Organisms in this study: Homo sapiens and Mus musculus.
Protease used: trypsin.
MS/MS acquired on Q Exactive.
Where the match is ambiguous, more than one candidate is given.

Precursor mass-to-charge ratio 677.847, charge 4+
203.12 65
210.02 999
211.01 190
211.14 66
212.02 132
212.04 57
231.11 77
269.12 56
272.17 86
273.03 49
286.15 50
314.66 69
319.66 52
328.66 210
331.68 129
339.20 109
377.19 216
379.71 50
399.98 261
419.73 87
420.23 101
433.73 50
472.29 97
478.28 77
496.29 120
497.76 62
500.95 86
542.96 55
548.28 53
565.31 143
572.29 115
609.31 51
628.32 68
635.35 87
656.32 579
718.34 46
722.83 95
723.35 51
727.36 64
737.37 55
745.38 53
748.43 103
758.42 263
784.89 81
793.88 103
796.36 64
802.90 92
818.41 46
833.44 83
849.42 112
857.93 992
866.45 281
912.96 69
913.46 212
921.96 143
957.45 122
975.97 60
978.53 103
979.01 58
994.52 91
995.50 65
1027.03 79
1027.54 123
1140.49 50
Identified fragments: 420.23 (y3), 548.28 (y4), 758.42 (y6), 379.71 (y6^2), 857.93 (y13^2), 572.29 (y13^3), 921.96 (y14^2), 1027.03 (y16^2), 286.15 (b2), 496.29 (b4), 656.32 (b5), 328.66 (b5^2), 377.19 (b6^2), 866.45 (b7), 433.73 (b7^2), 994.52 (b8), 497.76 (b8^2), 802.90 (b13^2), 975.97 (b15^2), 912.96 (y14-18^2), 913.46 (y14-17^2), 269.12 (b2-17), 478.28 (b4-18), 319.66 (b5-18^2), 849.42 (b7-17), 628.32 (a5), 211.14 (internal PL), 339.20 (internal PLQ), 1027.54 (y16^2 13C)
Peptide: ERPLC[Carbamidomethyl]PLQPQNRDW[Dioxidation]KPLQC[Carbamidomethyl]LK
Conf.: 85%
Modified residues: carbamidomethylation on C5, dioxidation on W14 and carbamidomethylation on C19; Elemental formula: C117H190N36O34S2; Calculated monoisotopic mass: 2707.3687 Da; Explained intensity: 53%; Bonds covered: 10 of 20; Precursor neutral mass: 2707.359 Da